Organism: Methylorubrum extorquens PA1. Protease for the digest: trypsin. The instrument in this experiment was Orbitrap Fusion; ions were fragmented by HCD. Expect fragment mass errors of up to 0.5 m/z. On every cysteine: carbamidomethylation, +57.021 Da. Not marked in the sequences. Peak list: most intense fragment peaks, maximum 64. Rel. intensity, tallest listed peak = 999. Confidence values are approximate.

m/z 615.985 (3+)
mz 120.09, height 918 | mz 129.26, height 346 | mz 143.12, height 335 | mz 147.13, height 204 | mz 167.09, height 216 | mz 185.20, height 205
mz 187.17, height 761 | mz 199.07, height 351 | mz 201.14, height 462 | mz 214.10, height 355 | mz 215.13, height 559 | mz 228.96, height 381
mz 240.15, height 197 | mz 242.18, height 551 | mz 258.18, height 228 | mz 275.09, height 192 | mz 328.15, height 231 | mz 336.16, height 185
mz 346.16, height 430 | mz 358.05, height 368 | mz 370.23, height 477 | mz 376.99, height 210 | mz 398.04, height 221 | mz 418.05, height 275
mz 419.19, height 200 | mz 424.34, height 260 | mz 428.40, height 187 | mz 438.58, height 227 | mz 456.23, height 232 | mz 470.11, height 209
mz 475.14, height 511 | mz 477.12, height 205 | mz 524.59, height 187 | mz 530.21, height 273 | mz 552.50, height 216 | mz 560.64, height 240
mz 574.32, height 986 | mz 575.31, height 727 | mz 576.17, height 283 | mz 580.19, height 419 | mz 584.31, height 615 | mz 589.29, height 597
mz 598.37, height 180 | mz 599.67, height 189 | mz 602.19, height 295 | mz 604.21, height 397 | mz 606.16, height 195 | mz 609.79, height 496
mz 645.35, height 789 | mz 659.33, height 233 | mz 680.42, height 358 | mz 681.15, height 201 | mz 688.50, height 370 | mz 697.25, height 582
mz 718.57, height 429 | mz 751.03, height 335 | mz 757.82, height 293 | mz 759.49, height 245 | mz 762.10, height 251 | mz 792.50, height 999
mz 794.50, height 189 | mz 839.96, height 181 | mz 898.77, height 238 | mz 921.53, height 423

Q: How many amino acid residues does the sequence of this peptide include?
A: 16 residues long.

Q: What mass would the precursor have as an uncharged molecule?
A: Multiplying (m/z − 1.00728) by 3 gives a neutral mass of 1844.933 Da.

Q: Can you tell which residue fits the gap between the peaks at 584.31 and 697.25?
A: A gap of 112.94 fits leucine or isoleucine (L/I), residue mass 113.08.

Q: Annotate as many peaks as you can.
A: 147.13: y1; 275.09: y2; 346.16: y3; 475.14: y4; 574.32: y5; 645.35: y6; 792.50: y7; 921.53: y8; 215.13: b2; 328.15: b3; 456.23: b4; 584.31: b5; 697.25: b6; 794.50: b7; 751.03: b13 2+; 258.18: y2-NH3; 187.17: a2; 120.09: immonium F

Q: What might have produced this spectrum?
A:
1. DVLQQLPMEFAVEAQK, near certain